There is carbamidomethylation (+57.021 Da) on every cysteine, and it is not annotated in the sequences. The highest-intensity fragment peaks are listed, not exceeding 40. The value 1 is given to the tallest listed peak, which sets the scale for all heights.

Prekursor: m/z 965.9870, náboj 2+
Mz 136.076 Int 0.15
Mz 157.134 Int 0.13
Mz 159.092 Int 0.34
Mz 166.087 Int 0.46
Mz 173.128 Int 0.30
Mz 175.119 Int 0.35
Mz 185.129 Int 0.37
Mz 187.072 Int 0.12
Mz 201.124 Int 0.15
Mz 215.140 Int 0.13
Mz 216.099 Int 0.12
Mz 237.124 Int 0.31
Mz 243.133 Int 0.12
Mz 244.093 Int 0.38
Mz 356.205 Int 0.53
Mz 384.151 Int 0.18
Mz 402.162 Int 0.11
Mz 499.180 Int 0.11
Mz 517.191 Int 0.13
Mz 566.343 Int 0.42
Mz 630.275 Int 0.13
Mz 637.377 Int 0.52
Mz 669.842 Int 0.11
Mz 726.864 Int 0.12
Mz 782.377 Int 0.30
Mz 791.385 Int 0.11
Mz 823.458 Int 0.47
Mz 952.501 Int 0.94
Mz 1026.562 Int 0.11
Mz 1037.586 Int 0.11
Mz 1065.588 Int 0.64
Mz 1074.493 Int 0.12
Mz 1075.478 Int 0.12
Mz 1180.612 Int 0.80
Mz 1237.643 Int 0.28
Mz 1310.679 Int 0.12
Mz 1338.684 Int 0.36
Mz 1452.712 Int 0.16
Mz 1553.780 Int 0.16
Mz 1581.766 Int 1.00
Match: AAGRPLAWELDGTGGEIAF
How sure: confident, 99%
Mods: none
Chemical formula: C87H131N23O27
Cleavages seen: 13 of 18
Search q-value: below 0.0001
Protein: Histidine phosphotransferase ChpT C-terminal domain-containing protein (Pden_4504, A1BAM4)
Protein positions: 200-218
Order not shown by the fragments: A1-R4, P5-L6
Matched peaks:
Mz 136.076 Int 0.15 <unassigned>
Mz 157.134 Int 0.13 <internal-LA-28>
Mz 159.092 Int 0.34 <imm(W)>
Mz 166.087 Int 0.46 <y1>
Mz 173.128 Int 0.30 <unassigned>
Mz 175.119 Int 0.35 <unassigned>
Mz 185.129 Int 0.37 <internal-LA>
Mz 187.072 Int 0.12 <internal-GE>
Mz 201.124 Int 0.15 <unassigned>
Mz 215.140 Int 0.13 <internal-EL-28>
Mz 216.099 Int 0.12 <internal-GTG>
Mz 237.124 Int 0.31 <y2>
Mz 243.133 Int 0.12 <internal-EL>
Mz 244.093 Int 0.38 <internal-GGE>
Mz 356.205 Int 0.53 <b4>
Mz 384.151 Int 0.18 <unassigned>
Mz 402.162 Int 0.11 <unassigned>
Mz 499.180 Int 0.11 <unassigned>
Mz 517.191 Int 0.13 <unassigned>
Mz 566.343 Int 0.42 <b6>
Mz 630.275 Int 0.13 <unassigned>
Mz 637.377 Int 0.52 <b7>
Mz 669.842 Int 0.11 <b13(2+)>
Mz 726.864 Int 0.12 <b15(2+)>
Mz 782.377 Int 0.30 <b16-18(2+)>
Mz 791.385 Int 0.11 <b16(2+)>
Mz 823.458 Int 0.47 <b8>
Mz 952.501 Int 0.94 <b9>
Mz 1026.562 Int 0.11 <unassigned>
Mz 1037.586 Int 0.11 <a10>
Mz 1065.588 Int 0.64 <b10>
Mz 1074.493 Int 0.12 <unassigned>
Mz 1075.478 Int 0.12 <unassigned>
Mz 1180.612 Int 0.80 <b11>
Mz 1237.643 Int 0.28 <b12>
Mz 1310.679 Int 0.12 <a13>
Mz 1338.684 Int 0.36 <b13>
Mz 1452.712 Int 0.16 <b15>
Mz 1553.780 Int 0.16 <a16>
Mz 1581.766 Int 1.00 <b16>

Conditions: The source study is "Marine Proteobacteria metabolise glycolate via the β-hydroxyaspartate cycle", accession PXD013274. The sample is from Paracoccus denitrificans PD1222. Enzyme: trypsin. For these measurements the instrument was Q Exactive.